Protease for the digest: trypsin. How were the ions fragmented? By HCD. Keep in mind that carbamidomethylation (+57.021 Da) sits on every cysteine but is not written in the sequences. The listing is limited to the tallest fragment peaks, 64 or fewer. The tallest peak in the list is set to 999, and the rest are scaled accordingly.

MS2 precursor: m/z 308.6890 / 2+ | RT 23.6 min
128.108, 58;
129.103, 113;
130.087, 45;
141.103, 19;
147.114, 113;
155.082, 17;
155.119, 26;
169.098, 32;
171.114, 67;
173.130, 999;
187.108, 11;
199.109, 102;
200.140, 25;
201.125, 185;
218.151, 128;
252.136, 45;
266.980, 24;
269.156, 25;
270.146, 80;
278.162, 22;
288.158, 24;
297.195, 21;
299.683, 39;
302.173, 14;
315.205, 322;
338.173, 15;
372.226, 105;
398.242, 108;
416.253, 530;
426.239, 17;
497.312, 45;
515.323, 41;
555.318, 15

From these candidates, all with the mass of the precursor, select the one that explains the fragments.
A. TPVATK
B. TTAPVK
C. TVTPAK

Pick C, TVTPAK.

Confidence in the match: confident
Labelled peaks:
y1-18: 129.103
y1-17: 130.087
internal PA-28: 141.103
y1: 147.114
internal PA: 169.098
internal TP-28: 171.114
a2: 173.130
internal TP: 199.109
y2-18: 200.140
b2: 201.125
y2: 218.151
internal TPA-18: 252.136
internal TPA: 270.146
y3-18: 297.195
prec-18(2+): 299.683
b3: 302.173
y3: 315.205
y4-18: 398.242
y4: 416.253
y5-18: 497.312
y5: 515.323